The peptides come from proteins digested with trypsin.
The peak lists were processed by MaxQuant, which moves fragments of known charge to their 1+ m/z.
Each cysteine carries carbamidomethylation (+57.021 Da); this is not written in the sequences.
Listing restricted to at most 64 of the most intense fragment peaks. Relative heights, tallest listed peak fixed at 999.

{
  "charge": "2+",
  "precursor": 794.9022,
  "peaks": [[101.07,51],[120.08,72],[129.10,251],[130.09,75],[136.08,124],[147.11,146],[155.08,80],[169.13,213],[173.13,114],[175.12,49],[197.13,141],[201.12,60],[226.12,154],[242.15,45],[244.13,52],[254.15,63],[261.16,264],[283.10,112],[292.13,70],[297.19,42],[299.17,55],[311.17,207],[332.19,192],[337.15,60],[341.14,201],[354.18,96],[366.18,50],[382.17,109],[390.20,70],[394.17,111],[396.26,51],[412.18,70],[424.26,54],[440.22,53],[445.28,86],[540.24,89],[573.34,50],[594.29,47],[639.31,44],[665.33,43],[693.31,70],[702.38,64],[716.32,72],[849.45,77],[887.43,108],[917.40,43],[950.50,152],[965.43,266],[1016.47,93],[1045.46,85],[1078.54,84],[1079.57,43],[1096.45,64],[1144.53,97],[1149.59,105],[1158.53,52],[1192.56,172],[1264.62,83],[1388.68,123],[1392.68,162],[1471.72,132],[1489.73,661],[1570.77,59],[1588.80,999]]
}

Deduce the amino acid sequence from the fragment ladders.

Charge 2+ and m/z 794.9022 put the neutral mass of the precursor at 1587.790 Da.

y ladder from the C-terminus, baseline water + proton = 19.018:
y1 147.11: +128.09 = K
y2 261.16: +114.05 = N
y3 332.19: +71.03 = A
y4 445.28: +113.09 = L/I
y6 702.38: +257.10 = maybe A + W, or C(+57.02) + P, or E + Q; order not shown
y7 849.45: +147.07 = F
y8 950.50: +101.05 = T
y9 1078.54: +128.04 = Q
y10 1149.59: +71.05 = A
y11 1264.62: +115.03 = D
y? 1392.68: +128.06 = maybe Q, or A + G; order not shown
y? 1489.73: +97.05 = P
The whole peptide (MH+) lies 99.07 above the last y ion, matching V

b ladder, starting at 1.007 for a proton, read from the N-terminus:
b2 197.13: +196.12 = maybe P + V; order not shown
b3 254.15: +57.02 = G
b? 440.22: +186.07 = maybe W, or A + D, or E + G; order not shown
b? 639.31: +199.09 = maybe A + Q; order not shown
b? 887.43: +248.12 = maybe F + T; order not shown
b? 1016.47: +129.04 = E
b? 1144.53: +128.06 = Q

The complement of y 1264.62 lies 71.03 from b 254.15: A

It matches VPGADAQTFEQIANK, which is 1587.789 Da by calculation. The mass differences alone cannot distinguish L from I.

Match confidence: firm, 99%
Marked peaks: precursor (1588.80), y14 (1489.73), y2 (261.16), y1-H2O (129.10), a2 (169.13), int. PGAD (341.14), y3 (332.19), y13 (1392.68), int. PGA (226.12), y8 (950.50), y1 (147.11), b2 (197.13), y14-H2O (1471.72), b9 (887.43), y10 (1149.59), b11 (1144.53), b10 (1016.47), int. PGADAQ (540.24), y4 (445.28), y9 (1078.54), y11 (1264.62), int. PG (155.08), y7 (849.45), y1-NH3 (130.09), immonium F (120.08), int. PGADA (412.18), y6 (702.38), b3 (254.15), int. IAN (299.17), b5 (440.22), y2-NH3 (244.13), immonium Q (101.07), int. QI (242.15), b7 (639.31)